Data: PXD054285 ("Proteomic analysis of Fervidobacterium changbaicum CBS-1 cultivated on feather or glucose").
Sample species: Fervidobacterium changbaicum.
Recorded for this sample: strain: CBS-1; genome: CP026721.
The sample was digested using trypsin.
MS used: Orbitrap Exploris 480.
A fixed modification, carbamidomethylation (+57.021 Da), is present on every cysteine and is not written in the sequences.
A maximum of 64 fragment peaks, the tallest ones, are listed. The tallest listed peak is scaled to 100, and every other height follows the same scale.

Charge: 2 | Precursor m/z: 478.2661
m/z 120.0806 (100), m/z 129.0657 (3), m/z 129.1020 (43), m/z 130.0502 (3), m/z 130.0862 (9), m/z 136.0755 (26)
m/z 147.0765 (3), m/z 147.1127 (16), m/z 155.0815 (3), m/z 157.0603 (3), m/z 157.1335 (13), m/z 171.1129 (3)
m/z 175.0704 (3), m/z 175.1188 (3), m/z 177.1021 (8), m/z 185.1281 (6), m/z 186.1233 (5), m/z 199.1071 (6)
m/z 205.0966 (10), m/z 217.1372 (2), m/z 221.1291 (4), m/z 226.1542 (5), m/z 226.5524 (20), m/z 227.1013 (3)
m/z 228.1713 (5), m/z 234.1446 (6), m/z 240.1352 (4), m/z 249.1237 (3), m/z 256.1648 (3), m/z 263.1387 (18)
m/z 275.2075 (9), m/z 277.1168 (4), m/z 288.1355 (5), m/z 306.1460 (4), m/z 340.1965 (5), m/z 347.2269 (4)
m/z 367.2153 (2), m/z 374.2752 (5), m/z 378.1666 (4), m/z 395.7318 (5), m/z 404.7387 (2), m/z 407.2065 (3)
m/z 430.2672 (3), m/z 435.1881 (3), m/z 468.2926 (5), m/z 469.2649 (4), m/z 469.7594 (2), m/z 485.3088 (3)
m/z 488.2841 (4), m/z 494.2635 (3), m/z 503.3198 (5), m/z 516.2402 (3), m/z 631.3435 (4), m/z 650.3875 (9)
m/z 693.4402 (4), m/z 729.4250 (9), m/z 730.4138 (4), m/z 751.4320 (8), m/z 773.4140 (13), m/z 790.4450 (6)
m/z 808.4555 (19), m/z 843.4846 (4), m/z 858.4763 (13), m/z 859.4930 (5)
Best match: FGTFEVKK
Estimated probability: 99%
Modifications: none
Formula: C46H70N10O12
Intensity explained: 55%
Backbone bonds with an ion: 7 of 7
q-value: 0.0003
From protein: HU family DNA-binding protein (CBS1_08035, A0ABX5QTF4)
Position in protein: 47-54
Taxon: Fervidobacterium changbaicum
Precursor neutral mass: 954.518 Da
Stretches of unproven order: none
What each peak is:
m/z 120.0806 (100) imm F, m/z 129.0657 (3) ?, m/z 129.1020 (43) y1-H2O, m/z 130.0502 (3) ?, m/z 130.0862 (9) y1-NH3, m/z 136.0755 (26) ?
m/z 147.0765 (3) ?, m/z 147.1127 (16) y1, m/z 155.0815 (3) ?, m/z 157.0603 (3) ?, m/z 157.1335 (13) ?, m/z 171.1129 (3) ?
m/z 175.0704 (3) ?, m/z 175.1188 (3) ?, m/z 177.1021 (8) a2, m/z 185.1281 (6) ?, m/z 186.1233 (5) ?, m/z 199.1071 (6) ?
m/z 205.0966 (10) b2, m/z 217.1372 (2) ?, m/z 221.1291 (4) int(TF-CO), m/z 226.1542 (5) ?, m/z 226.5524 (20) ?, m/z 227.1013 (3) ?
m/z 228.1713 (5) int(VK), m/z 234.1446 (6) ?, m/z 240.1352 (4) ?, m/z 249.1237 (3) int(TF), m/z 256.1648 (3) ?, m/z 263.1387 (18) ?
m/z 275.2075 (9) y2, m/z 277.1168 (4) int(FE), m/z 288.1355 (5) b3-H2O, m/z 306.1460 (4) b3, m/z 340.1965 (5) ?, m/z 347.2269 (4) ?
m/z 367.2153 (2) y6-H2O++, m/z 374.2752 (5) y3, m/z 378.1666 (4) int(TFE), m/z 395.7318 (5) ?, m/z 404.7387 (2) ?, m/z 407.2065 (3) ?
m/z 430.2672 (3) ?, m/z 435.1881 (3) int(GTFE), m/z 468.2926 (5) ?, m/z 469.2649 (4) prec-H2O++, m/z 469.7594 (2) ?, m/z 485.3088 (3) y4-H2O
m/z 488.2841 (4) ?, m/z 494.2635 (3) ?, m/z 503.3198 (5) y4, m/z 516.2402 (3) ?, m/z 631.3435 (4) ?, m/z 650.3875 (9) y5
m/z 693.4402 (4) ?, m/z 729.4250 (9) ?, m/z 730.4138 (4) ?, m/z 751.4320 (8) y6, m/z 773.4140 (13) ?, m/z 790.4450 (6) y7-H2O
m/z 808.4555 (19) y7, m/z 843.4846 (4) ?, m/z 858.4763 (13) ?, m/z 859.4930 (5) ?